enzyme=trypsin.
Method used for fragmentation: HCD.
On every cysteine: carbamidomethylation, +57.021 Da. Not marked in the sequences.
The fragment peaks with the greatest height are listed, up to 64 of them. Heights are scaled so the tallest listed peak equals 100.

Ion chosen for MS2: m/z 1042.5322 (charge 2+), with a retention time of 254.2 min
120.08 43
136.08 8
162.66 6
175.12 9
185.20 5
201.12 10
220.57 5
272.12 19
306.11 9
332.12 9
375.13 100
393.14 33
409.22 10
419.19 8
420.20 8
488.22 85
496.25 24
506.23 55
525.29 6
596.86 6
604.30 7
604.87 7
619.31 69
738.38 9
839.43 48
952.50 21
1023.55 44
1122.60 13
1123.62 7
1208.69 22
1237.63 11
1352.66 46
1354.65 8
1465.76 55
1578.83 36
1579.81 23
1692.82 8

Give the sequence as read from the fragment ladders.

The precursor ion (m/z 1042.5322, charge 2+) has a neutral mass of 2083.050 Da.

y series, read from the C-terminus, beginning at water plus a proton (19.018):
y1 175.12: +156.10 = R
y3 409.22: +234.10 = a gap that fits A + Y, or F + S, or H + P (order open)
y4 496.25: +87.03 = S
y6 738.38: +242.13 = a gap that fits E + L/I, or K + N (order open)
y7 839.43: +101.05 = T
y8 952.50: +113.07 = L/I
y9 1023.55: +71.05 = A
y10 1122.60: +99.05 = V
y11 1237.63: +115.03 = D
y12 1352.66: +115.03 = D
y13 1465.76: +113.10 = L/I
y14 1578.83: +113.07 = L/I
Step from the final y ion to the whole peptide (MH+): 505.23 = an open gap

From the N-terminus, the b series, with one proton (1.007) as its origin:
b? 306.11: +305.10 = an open gap
b? 393.14: +87.03 = S
b? 506.23: +113.09 = L/I
b? 619.31: +113.08 = L/I

What the steps support is [305.10 Da]SLLLDDVALT[242.13 Da]S[234.10 Da]R; they leave the rest open. Each L may be isoleucine.

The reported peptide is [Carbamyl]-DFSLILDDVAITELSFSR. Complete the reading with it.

305.10: [Carbamyl]-DF, 305.101 by calculation
242.13: EL, 242.127 by calculation
234.10: FS, 234.100 by calculation
Peptide mass: 2083.047 Da (calculated).

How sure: near certain
Marked peaks:
175.12	y1
409.22	y3
496.25	y4
738.38	y6
839.43	y7
952.50	y8
1023.55	y9
1122.60	y10
1237.63	y11
1352.66	y12
1465.76	y13
1578.83	y14
306.11	b2
393.14	b3
506.23	b4
619.31	b5
375.13	b3-H2O
488.22	b4-H2O
201.12	SL internal
120.08	Imm-F